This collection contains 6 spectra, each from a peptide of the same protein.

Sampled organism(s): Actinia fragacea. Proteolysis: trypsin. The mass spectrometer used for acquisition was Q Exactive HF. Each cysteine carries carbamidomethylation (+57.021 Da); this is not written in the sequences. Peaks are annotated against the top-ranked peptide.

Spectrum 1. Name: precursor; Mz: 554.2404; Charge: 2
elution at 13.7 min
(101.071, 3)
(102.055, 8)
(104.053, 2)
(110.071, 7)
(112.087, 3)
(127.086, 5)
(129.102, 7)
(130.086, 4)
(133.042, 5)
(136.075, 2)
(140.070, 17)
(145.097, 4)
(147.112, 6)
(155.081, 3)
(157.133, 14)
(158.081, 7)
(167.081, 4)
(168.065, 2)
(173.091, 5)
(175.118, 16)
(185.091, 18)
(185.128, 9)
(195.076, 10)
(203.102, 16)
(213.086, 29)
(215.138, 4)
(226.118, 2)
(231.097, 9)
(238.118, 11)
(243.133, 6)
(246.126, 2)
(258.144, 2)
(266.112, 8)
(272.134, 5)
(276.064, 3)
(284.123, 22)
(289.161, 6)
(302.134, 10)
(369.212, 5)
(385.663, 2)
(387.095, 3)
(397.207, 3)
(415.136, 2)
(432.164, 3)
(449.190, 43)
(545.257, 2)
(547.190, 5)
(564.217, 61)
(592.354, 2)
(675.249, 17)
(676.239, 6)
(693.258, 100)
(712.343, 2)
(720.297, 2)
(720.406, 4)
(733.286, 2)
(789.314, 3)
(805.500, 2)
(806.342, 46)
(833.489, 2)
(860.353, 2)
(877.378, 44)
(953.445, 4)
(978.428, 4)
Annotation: y1 +R 175.118; y2 +N 289.161; y3 +C 449.190; y4 +D 564.217; y5 +E 693.258; y6 +L 806.342; y7 +A 877.378; y8 +T 978.428; b2 +ET 231.097; b3 +A 302.134; y2-17 272.134; y3-17 432.164; y4-17 547.190; y5-18 675.249; y5-17 676.239; y6-17 789.314; y7-17 860.353; b2-18 213.086; b3-18 284.123; b4-18 397.207; a1 102.055; a2 203.102; int. TA-28 145.097; int. TA-18 155.081; int. AL-28 157.133; int. TA 173.091; int. AL 185.128; int. LE-28 215.138; int. LE 243.133; int. DC 276.064; immonium R-17 112.087; immonium C(cam) 133.042
Possible peptides:
1) ETALEDCNR (0.99)

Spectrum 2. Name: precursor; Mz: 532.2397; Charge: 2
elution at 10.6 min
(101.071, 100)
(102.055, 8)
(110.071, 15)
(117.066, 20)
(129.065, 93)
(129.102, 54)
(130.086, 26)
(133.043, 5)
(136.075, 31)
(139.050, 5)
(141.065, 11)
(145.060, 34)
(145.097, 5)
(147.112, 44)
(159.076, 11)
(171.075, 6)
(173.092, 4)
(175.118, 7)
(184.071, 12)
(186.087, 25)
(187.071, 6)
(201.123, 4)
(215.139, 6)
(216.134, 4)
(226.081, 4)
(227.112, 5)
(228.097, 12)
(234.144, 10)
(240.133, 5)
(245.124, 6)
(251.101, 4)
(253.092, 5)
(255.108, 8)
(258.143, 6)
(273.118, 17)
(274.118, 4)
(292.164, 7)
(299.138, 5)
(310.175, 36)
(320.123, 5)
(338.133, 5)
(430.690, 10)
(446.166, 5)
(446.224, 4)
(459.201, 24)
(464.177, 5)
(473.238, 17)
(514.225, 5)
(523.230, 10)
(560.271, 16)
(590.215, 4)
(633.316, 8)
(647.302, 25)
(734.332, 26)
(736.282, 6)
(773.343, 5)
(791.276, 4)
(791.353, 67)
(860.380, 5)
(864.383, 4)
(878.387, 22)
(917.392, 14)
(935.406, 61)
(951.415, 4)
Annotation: y1 +K 147.112; y2 +Y 310.175; y3 +Y 473.238; y4 +S 560.271; y5 +S 647.302; y6 +S 734.332; y7 +G 791.353; y8 +S 878.387; y9 +G 935.406; b2 +GA 129.065; b3 +G 186.087; b4 +S 273.118; y1-18 129.102; y1-17 130.086; y2-18 292.164; y7-18 773.343; y8-18 860.380; y8-18^2 430.690; y9-18 917.392; y9-18^2 459.201; b4-18 255.108; b9-18 736.282; a2 101.071; a4 245.124; precursor-18^2 523.230; int. GS-28 117.066; int. GS 145.060; int. SY 251.101; int. SSY-18 320.123; int. SSY 338.133; immonium Y 136.075
Possible peptides:
1) GAGSGSSSYYK (0.99)

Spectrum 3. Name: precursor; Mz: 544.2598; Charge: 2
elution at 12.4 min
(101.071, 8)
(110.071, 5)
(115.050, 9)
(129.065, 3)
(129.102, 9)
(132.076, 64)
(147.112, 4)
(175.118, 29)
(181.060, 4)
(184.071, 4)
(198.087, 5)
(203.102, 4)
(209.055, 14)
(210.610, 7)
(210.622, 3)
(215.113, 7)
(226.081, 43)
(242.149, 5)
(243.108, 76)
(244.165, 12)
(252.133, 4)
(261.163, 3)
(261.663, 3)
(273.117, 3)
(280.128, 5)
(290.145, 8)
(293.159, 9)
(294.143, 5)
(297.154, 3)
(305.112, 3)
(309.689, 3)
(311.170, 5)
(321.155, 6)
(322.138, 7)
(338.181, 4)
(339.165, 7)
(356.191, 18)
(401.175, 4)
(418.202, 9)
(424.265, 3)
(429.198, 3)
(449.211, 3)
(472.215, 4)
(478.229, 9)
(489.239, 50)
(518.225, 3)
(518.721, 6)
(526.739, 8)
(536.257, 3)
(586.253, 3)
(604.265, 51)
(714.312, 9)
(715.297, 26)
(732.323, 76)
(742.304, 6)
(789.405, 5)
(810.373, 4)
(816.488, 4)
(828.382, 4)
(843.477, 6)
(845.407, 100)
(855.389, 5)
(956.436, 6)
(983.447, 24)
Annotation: y1 +R 175.118; y2 +D 290.145; y3 +Q 418.202; y4 +A 489.239; y5 +D 604.265; y6 +Q 732.323; y7 +L 845.407; b2 +NQ 243.108; b3 +L 356.191; y2-17 273.117; y3-17 401.175; y4-17 472.215; y5-18 586.253; y6-18 714.312; y6-17 715.297; y7-17 828.382; y8-17 956.436; y8-18^2 478.229; b2-17 226.081; b3-18 338.181; b3-17 339.165; a2 215.113; int. QL 242.149; immonium Q 101.071
Possible peptides:
1) NQLQDAQDR (0.99)

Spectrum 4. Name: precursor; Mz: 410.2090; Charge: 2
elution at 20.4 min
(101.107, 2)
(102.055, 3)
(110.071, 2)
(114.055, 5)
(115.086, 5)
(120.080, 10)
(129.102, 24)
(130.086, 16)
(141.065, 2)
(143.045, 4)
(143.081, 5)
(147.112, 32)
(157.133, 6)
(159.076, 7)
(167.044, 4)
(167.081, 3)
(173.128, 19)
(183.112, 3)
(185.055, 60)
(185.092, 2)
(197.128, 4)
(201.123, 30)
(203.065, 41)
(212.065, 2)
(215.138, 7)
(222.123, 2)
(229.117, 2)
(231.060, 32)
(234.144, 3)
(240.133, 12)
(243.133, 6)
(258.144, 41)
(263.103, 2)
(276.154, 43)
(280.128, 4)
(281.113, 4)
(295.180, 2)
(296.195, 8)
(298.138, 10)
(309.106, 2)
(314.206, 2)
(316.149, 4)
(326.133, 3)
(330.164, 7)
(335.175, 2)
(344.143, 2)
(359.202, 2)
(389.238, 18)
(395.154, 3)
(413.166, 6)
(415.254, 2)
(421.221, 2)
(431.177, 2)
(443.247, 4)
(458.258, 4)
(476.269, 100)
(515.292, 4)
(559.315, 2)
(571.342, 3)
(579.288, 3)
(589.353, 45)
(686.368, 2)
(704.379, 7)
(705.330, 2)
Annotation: y1 +K 147.112; y2 +E 276.154; y3 +I 389.238; y4 +S 476.269; y5 +I 589.353; y5^2 295.180; y6 +D 704.379; b2 +DD 231.060; b3 +I 344.143; b4 +S 431.177; y1-18 129.102; y1-17 130.086; y2-18 258.144; y4-18 458.258; y5-18 571.342; y6-18 686.368; b3-18 326.133; b4-18 413.166; a2 203.065; a3 316.149; int. IS-28 173.128; int. IS-18 183.112; int. IS 201.123; int. IE-28 215.138; int. DI 229.117; int. IE 243.133; int. ISI-18 296.195; int. ISI 314.206; int. SIE 330.164; int. ISIE 443.247; immonium K 101.107; immonium E 102.055
Possible peptides:
1) DDISIEK (0.99)

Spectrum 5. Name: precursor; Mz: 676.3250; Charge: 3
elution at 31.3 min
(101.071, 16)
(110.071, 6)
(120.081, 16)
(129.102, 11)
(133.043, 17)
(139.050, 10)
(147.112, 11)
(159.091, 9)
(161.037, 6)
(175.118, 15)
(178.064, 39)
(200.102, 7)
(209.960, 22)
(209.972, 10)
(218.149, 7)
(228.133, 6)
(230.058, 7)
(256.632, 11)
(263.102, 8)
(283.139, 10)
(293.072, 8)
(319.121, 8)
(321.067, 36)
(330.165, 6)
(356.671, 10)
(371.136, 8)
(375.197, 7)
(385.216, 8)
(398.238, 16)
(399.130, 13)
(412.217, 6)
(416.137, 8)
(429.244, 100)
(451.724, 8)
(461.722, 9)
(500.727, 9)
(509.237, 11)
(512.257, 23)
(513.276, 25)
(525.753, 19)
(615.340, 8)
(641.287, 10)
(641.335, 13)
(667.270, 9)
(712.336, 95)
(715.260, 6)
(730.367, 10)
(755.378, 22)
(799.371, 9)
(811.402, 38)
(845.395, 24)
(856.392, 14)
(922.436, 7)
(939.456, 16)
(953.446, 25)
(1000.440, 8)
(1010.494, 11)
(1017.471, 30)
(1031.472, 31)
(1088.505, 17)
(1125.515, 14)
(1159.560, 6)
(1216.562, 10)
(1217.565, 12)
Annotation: y1 +R 175.118; y3 +AE 375.197; y4 +H 512.257; y4^2 256.632; y6 +AE 712.336; y6^2 356.671; y7 +V 811.402; y8 +Q 939.456; y9 +A 1010.494; y10 +D 1125.515; b3 +RDL 385.216; b4 +Q 513.276; b5 +Q 641.335; b6 +N 755.378; b7^2 +F 451.724; b8 +D 1017.471; b8^2 509.237; b9 +A 1088.505; b10 +Q 1216.562; y8-17 922.436; y8-17^2 461.722; b8-17 1000.440; b8-17^2 500.727; int. AQ 200.102; int. QV 228.133; int. FD 263.102; immonium Q 101.071; immonium H 110.071; immonium F 120.081; b10 13C 1217.565
Possible peptides:
1) RDLQQNFDAQVAEHAER (0.99)

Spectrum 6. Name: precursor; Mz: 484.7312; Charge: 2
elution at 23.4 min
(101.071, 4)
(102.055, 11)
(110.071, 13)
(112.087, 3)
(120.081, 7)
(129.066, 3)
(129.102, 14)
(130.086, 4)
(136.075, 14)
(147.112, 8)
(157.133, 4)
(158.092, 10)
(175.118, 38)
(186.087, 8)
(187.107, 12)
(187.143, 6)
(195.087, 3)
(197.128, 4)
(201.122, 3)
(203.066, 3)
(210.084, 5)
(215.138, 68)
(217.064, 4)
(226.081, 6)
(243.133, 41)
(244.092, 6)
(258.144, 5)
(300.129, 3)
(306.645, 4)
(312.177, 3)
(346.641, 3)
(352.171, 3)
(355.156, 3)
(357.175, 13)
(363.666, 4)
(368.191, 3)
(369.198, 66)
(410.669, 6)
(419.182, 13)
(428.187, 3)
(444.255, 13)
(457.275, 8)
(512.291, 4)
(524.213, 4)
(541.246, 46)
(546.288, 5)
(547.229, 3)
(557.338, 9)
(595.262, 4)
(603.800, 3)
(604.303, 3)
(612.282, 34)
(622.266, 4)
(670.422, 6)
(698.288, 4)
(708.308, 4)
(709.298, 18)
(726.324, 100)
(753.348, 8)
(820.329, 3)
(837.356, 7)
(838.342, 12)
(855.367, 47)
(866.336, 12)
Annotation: y1 +R 175.118; y2 +H 312.177; y3 +G 369.198; y5 +GD 541.246; y6 +A 612.282; y6^2 306.645; y7 +N 726.324; y7^2 363.666; y8 +E 855.367; y8^2 428.187; b2 +IE 243.133; b3 +N 357.175; y1-17 158.092; y3-17 352.171; y6-17 595.262; y7-18 708.308; y7-17 709.298; y7-17^2 355.156; y8-18 837.356; y8-17 838.342; y8-18^2 419.182; a2 215.138; int. AG-28 101.071; int. AG 129.066; int. NA 186.087; int. GH 195.087; int. EN-18 226.081; int. EN 244.092; immonium E 102.055; immonium H 110.071; immonium R-17 112.087
Possible peptides:
1) IENAGDGHR (0.99)

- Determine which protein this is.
  Major antigen-like (LOC116302485, A0A6P8ILG1, Actinia tenebrosa).